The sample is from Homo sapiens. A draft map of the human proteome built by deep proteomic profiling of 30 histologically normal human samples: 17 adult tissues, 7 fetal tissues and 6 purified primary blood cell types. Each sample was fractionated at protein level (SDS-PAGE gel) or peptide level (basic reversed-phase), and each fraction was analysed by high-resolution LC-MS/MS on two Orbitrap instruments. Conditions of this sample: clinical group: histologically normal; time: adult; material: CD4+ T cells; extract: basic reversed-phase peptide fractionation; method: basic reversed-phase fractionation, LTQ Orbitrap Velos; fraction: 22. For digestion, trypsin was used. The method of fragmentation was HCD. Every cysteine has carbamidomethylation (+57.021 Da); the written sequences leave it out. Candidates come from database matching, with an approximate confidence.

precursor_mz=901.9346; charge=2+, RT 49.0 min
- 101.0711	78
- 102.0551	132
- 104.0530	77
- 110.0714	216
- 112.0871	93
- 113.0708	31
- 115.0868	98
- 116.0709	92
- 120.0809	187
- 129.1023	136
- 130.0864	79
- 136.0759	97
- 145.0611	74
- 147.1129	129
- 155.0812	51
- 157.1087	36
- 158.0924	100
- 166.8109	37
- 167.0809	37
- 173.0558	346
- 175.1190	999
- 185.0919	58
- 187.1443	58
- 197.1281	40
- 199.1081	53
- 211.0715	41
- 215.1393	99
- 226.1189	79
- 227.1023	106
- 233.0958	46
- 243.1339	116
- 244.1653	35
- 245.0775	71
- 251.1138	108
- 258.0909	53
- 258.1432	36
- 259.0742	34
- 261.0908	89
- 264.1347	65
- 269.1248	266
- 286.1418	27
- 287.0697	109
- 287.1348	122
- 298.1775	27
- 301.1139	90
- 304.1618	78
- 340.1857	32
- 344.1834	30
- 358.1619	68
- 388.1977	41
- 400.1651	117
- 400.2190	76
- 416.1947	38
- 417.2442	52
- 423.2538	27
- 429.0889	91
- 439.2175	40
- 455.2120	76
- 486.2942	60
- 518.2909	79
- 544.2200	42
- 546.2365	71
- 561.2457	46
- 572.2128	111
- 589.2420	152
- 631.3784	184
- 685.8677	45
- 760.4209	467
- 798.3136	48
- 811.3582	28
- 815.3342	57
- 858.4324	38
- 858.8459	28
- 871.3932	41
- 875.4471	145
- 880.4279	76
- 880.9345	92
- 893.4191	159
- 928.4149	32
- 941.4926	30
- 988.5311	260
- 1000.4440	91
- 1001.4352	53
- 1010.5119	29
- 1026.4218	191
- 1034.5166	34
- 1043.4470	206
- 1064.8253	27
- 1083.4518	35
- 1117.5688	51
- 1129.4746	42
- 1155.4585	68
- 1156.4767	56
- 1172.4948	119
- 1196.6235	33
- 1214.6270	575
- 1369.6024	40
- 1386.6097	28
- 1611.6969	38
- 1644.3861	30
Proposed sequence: (+43.01)-EMERPELDELTLER
Estimated probability: 0.99
Mods: carbamylation on the N-terminus; Theoretical neutral mass: 1801.8516 Da; Precursor error: +1.7 ppm; Bonds covered: 12 of 13; Source protein: E3 ubiquitin-protein ligase Jade-2 (JADE2, Q9NQC1); Taxon: Homo sapiens; Order not shown by the fragments: M2-E3
Fragment annotation: imm. E = 102.06, imm. M = 104.05, imm. R-17 = 112.09, a1 = 145.06, y1-18 = 157.11, y1-17 = 158.09, b1 = 173.06, y1 = 175.12, internal LT-28 = 187.14, internal LT-18 = 197.13, internal PE-28 = 199.11, internal LT = 215.14, internal PE = 227.10, internal ME-28 = 233.10, internal EL = 243.13, internal DE = 245.08, internal ME = 261.09, y2-17 = 287.13, y2 = 304.16, internal PEL = 340.19, internal ELT = 344.18, internal ELD = 358.16, y3-17 = 400.22, y3 = 417.24, internal PELD = 455.21, y4 = 518.29, a4 = 561.25, b4-17 = 572.21, b4 = 589.24, y5 = 631.38, y11(2+) = 685.87, y6 = 760.42, b6-17 = 798.31, b6 = 815.33, y7 = 875.45, prec-17(2+) = 893.42, b7 = 928.41, y8 = 988.53, b8-17 = 1026.42, b8 = 1043.45, y9 = 1117.57, b9-17 = 1155.46, b9 = 1172.49, y10-18 = 1196.62, y10 = 1214.63, b11-17 = 1369.60, b11 = 1386.61